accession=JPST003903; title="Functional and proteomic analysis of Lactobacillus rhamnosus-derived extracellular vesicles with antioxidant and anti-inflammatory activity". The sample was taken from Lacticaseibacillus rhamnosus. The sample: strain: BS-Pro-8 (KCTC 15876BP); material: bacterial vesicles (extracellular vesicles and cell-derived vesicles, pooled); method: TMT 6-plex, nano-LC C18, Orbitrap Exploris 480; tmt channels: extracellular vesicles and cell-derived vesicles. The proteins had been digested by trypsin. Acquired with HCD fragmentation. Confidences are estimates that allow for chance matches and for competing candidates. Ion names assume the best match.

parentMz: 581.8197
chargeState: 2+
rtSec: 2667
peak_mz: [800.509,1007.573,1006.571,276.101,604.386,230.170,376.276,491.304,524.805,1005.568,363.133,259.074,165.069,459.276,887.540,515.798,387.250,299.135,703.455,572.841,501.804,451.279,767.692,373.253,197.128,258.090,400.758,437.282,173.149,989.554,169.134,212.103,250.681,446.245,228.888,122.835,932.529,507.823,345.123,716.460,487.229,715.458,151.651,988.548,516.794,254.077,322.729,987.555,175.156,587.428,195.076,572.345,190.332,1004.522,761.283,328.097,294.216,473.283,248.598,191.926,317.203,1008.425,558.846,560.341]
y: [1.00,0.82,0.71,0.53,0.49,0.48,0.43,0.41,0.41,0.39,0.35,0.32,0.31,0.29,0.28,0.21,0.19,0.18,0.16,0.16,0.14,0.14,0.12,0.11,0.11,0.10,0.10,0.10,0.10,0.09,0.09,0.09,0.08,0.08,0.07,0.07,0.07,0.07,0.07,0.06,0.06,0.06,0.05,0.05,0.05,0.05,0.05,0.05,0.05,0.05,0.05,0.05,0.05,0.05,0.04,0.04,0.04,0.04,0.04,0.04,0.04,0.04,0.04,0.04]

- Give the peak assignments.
  y1	376.276
y2	491.304
y3	604.386
y4	703.455
y5	800.509
y5++	400.758
y6	887.540
b2	276.101
b3	363.133
b2-CH4SO	212.103
b2-H2O	258.090
b2-NH3	259.074
b3-CH4SO	299.135
b3-H2O	345.123
cleaved tag	230.170

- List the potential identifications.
  M(+15.99)QSPVIDK(+229.16) - firm

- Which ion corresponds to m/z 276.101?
  You are looking at b2 at m/z 276.101, which corresponds to the first 2 residues (MQ), charge 1+.